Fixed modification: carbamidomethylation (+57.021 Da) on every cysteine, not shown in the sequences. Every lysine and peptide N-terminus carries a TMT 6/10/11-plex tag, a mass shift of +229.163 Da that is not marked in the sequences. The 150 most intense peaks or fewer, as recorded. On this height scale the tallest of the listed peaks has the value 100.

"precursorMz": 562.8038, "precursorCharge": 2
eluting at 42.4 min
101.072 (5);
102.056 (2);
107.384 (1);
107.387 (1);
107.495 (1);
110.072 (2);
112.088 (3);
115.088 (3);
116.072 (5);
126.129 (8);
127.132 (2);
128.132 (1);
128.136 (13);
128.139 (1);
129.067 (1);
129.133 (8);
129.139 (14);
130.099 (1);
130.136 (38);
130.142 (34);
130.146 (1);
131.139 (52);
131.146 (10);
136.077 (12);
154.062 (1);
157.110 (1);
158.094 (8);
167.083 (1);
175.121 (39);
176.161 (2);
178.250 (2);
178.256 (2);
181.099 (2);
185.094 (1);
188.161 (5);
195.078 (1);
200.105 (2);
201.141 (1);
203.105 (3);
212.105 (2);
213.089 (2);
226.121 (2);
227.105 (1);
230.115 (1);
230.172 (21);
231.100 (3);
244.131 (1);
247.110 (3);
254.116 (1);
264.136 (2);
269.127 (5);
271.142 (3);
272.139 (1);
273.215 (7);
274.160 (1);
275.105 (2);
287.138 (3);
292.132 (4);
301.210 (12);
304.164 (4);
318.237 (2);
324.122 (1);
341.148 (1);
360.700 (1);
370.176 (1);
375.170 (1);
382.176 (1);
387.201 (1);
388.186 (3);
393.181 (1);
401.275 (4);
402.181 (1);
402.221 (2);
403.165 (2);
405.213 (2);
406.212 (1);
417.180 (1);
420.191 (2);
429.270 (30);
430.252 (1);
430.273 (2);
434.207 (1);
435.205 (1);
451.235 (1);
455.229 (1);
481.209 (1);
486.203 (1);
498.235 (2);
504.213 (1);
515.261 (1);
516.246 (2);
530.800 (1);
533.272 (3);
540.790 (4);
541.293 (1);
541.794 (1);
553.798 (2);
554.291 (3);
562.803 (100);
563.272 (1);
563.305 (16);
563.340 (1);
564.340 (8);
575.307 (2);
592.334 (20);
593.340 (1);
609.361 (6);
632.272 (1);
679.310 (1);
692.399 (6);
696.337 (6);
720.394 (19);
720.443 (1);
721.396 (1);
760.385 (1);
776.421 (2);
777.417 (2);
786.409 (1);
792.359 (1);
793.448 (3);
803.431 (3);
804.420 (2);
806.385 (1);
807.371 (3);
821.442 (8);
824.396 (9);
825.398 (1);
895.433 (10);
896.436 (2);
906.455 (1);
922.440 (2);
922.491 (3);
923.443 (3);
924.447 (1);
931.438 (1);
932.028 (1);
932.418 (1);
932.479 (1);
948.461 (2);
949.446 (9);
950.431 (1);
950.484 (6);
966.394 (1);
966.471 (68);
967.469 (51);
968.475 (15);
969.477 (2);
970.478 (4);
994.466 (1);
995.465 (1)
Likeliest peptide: AQYQTQ[Deamidated]R, 99%
Modified residues: deamidation on Q6; Theoretical neutral mass: 1123.5825 Da; Source protein: YlqD protein (Dhaf_0715, B8FVZ3); Residues the ladder does not order: none
Labelled peaks:
562.803 → prec++
131.139 → reporter ion
175.121 → y1
130.136 → reporter ion
130.142 → reporter ion
429.270 → b2
230.172 → cleaved tag
592.334 → b3
720.394 → b4
563.305 → prec++ isotope
129.139 → reporter ion
128.136 → reporter ion
136.077 → immonium Y
301.210 → b1
131.146 → reporter ion
824.396 → y6
158.094 → y1-NH3
129.133 → reporter ion
126.129 → reporter ion
821.442 → b5
273.215 → a1
696.337 → y5
692.399 → a4
950.484 → b6
101.072 → immonium Q
401.275 → a2
304.164 → y2
292.132 → internal-QY
388.186 → y3-NH3
287.138 → y2-NH3
803.431 → b5-H2O
231.100 → internal-TQ[Deamidated]
922.491 → a6
533.272 → y4
807.371 → y6-NH3
112.088 → immonium R-NH3
554.291 → prec-NH3++
203.105 → internal-TQ[Deamidated]-CO
793.448 → a5
553.798 → prec-H2O++
405.213 → y3
264.136 → internal-QY-CO
212.105 → internal-QT-H2O
127.132 → reporter ion
516.246 → y4-NH3
430.273 → b2 isotope
575.307 → b3-NH3
804.420 → b5-NH3
213.089 → internal-TQ[Deamidated]-H2O
420.191 → internal-QYQ
721.396 → b4 isotope
806.385 → y6-H2O
375.170 → internal-YQT-H2O
679.310 → y5-NH3
130.146 → reporter ion
157.110 → y1-H2O
825.398 → y6 isotope
393.181 → internal-YQT
515.261 → y4-H2O
593.340 → b3 isotope
230.115 → internal-QT
932.479 → b6-H2O
387.201 → y3-H2O
128.139 → reporter ion
128.132 → reporter ion

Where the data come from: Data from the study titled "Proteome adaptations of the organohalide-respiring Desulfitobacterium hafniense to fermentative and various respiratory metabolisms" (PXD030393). The sample analysed here came from Desulfitobacterium hafniense DCB-2. Recorded for this sample: strain: DCB-2; material: cells; extract: OFF-Gel peptide fraction; fraction: 07. Digestion enzyme: trypsin. The instrument was Orbitrap Fusion Lumos, and the fragmentation method was HCD.